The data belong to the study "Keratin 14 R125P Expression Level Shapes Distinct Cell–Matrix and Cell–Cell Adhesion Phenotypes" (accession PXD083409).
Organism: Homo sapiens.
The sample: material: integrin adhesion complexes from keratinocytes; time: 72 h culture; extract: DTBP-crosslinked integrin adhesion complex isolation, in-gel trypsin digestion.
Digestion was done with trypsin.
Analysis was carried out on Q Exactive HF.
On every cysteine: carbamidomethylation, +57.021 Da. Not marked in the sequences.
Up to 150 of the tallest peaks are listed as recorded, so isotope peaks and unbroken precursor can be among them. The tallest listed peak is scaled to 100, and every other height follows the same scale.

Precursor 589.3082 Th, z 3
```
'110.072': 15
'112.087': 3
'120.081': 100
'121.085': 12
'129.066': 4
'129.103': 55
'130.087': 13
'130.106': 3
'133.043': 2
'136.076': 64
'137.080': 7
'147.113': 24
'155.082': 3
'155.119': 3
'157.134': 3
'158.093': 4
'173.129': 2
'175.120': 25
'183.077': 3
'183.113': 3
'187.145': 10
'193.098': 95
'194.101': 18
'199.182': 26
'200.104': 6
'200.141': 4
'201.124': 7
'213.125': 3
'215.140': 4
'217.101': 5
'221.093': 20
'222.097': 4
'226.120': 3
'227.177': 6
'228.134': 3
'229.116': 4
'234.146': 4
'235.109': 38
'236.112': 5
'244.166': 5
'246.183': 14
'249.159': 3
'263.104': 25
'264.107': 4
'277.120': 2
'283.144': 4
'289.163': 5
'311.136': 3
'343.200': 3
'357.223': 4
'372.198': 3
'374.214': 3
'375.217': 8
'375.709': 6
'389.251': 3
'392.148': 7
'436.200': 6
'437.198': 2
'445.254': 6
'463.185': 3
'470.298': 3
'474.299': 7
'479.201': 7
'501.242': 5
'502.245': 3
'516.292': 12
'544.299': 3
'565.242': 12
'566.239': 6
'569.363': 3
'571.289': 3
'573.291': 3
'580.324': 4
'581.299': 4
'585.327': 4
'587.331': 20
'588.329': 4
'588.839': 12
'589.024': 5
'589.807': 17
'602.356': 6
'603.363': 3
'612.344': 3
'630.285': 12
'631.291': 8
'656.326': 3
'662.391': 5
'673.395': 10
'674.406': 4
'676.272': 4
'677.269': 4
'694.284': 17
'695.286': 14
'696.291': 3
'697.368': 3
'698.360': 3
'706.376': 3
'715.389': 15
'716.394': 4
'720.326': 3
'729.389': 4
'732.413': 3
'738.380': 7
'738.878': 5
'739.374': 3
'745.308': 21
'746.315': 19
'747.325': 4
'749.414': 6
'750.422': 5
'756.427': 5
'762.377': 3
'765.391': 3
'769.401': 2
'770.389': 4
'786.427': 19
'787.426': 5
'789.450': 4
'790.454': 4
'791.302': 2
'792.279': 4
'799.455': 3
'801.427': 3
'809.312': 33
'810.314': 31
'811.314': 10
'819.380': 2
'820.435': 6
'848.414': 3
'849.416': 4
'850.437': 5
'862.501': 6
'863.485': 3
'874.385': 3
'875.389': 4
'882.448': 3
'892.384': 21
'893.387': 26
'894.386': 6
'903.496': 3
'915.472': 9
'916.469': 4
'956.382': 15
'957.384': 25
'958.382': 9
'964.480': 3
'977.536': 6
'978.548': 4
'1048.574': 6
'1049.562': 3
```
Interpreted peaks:
y1 147.11
y2 246.18
y4 474.30
y5 602.36
y6 673.40
y7 820.44
y13^2+ 770.39
b2 227.18
b4 470.30
b5 569.36
b7 799.46
y1-H2O 129.10
y1-NH3 130.09
y5-NH3 585.33
y7-CH4SO 756.43
y13-CH4SO^2+ 738.38
a2 199.18
y1-H2O isotope 130.11
y5 isotope 603.36
y13-CH4SO^2+ isotope 738.88
y13-CH4SO^2+ 2nd isotope 739.37
Sequence: LIKDVTEM[+15.9949]M[+15.9949]AQVEVK
How sure: 90%
Molecular formula: C75H132N18O26S2; Precursor mass error: +1.5 ppm; Bond coverage: 10 of 14; Taxon: Homo sapiens; Measured neutral mass: 1764.903 Da; Order taken from the database: K3-D4, T6-E7, V12-E13